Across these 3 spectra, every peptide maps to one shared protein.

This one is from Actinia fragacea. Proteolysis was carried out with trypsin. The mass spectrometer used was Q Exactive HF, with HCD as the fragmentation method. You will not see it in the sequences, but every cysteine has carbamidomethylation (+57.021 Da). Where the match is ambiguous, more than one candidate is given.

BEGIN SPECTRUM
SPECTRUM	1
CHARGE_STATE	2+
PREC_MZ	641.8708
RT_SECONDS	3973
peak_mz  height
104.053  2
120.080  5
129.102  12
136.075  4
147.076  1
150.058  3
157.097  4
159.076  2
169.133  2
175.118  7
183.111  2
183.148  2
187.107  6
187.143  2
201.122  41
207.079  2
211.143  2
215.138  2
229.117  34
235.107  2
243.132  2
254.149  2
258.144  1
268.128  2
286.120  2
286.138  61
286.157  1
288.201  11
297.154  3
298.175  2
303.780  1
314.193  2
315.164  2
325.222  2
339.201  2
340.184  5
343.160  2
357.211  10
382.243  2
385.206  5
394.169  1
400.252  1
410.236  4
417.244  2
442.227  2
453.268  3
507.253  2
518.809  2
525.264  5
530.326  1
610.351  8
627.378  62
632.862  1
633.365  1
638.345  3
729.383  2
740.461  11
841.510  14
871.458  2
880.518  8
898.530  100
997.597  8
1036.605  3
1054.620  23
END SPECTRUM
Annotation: {"y1 +R": 175.12, "y2 +I": 288.20, "y3 +E": 417.24, "y4 +L": 530.33, "y5 +P": 627.38, "y6 +I": 740.46, "y7 +T": 841.51, "y8 +G": 898.53, "y9 +V": 997.60, "y10 +G": 1054.62, "b2 +DL": 229.12, "b3 +G": 286.14, "b4 +V": 385.21, "b5 +G": 442.23, "y5-NH3": 610.35, "y8-H2O": 880.52, "y10-H2O": 1036.61, "y10-H2O++": 518.81, "b3-H2O": 268.13, "b6-H2O": 525.26, "b7-H2O": 638.35, "a2": 201.12, "a3": 258.14, "a4": 357.21, "p-H2O++": 632.86, "int GV-CO": 129.10, "int GV": 157.10, "int GT": 159.08, "int IP-CO": 183.15, "int TI-CO": 187.14, "int IP": 211.14, "int TI": 215.14, "int LE": 243.13, "int GVGT": 315.16, "int PLE": 340.18, "int IPLE": 453.27, "p-H2O++ isotope": 633.37}
Peptide call: DLGVGTIPLEIR (confidence 0.99)

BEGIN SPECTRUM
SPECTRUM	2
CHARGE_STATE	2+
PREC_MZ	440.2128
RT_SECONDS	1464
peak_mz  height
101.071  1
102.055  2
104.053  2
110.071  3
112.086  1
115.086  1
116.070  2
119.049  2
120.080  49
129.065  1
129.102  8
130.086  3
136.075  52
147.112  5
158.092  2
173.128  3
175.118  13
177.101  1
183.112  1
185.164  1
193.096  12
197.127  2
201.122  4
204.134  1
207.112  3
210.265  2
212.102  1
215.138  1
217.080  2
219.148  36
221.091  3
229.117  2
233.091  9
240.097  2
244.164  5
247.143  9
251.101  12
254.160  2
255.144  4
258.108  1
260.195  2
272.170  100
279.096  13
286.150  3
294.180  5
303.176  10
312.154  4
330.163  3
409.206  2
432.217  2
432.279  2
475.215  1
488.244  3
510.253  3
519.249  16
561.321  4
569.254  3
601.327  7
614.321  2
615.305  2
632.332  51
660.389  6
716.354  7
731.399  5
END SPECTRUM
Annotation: {"y1 +R": 175.12, "y2 +P": 272.17, "y4 +TD": 488.24, "y5 +I": 601.33, "y6 +D": 716.35, "b2 +YD": 279.10, "y1-NH3": 158.09, "y2-H2O": 254.16, "y2-NH3": 255.14, "b4-H2O": 475.22, "a2": 251.10, "int IT-H2O": 197.13, "int DI-CO": 201.12, "int IT": 215.14, "int TD": 217.08, "int DI": 229.12, "int DIT-H2O": 312.15, "int DIT": 330.16, "imm(R-NH3)": 112.09, "imm(Y)": 136.08}
Peptide call: YDITDPR (confidence 0.98)

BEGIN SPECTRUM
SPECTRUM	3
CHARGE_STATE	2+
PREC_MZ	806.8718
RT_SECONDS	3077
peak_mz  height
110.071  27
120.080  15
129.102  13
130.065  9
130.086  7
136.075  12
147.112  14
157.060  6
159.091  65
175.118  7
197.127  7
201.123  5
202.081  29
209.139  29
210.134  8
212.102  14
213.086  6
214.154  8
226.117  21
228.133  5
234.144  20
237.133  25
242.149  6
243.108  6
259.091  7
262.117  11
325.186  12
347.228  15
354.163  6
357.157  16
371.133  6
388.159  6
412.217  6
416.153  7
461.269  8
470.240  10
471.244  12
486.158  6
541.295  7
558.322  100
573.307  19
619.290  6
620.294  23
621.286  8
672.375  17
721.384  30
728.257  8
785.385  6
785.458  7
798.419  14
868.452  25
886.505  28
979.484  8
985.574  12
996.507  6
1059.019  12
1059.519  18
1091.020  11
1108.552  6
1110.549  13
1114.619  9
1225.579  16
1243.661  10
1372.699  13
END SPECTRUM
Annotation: {"y1 +K": 147.11, "y2 +S": 234.14, "y3 +L": 347.23, "y4 +N": 461.27, "y5 +P": 558.32, "y6 +Y": 721.38, "y7 +F": 868.45, "y8 +Q": 996.51, "y9 +N": 1110.55, "y10 +D": 1225.58, "b2 +SN": 202.08, "b3 +W": 388.16, "y1-H2O": 129.10, "y1-NH3": 130.09, "y5-NH3": 541.30, "y8-NH3": 979.48, "b3-NH3": 371.13, "b4-NH3": 486.16, "b6-NH3": 728.26, "int LS": 201.12, "int PN": 212.10, "int NL": 228.13, "int NQ": 243.11, "int PNL": 325.19, "int PNLS": 412.22, "int NWD": 416.15, "imm(F)": 120.08, "imm(Y)": 136.08, "imm(W)": 159.09}
Peptide call: SNWDNQFYPNLSK (confidence 0.99)

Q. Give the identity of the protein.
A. Methanethiol oxidase (LOC116301526, A0A6P8IIG1, Actinia tenebrosa).

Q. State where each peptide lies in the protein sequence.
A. DLGVGTIPLEIR (251-262), YDITDPR (343-349), SNWDNQFYPNLSK (415-427).

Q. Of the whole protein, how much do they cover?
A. 7% (32 of 480 residues).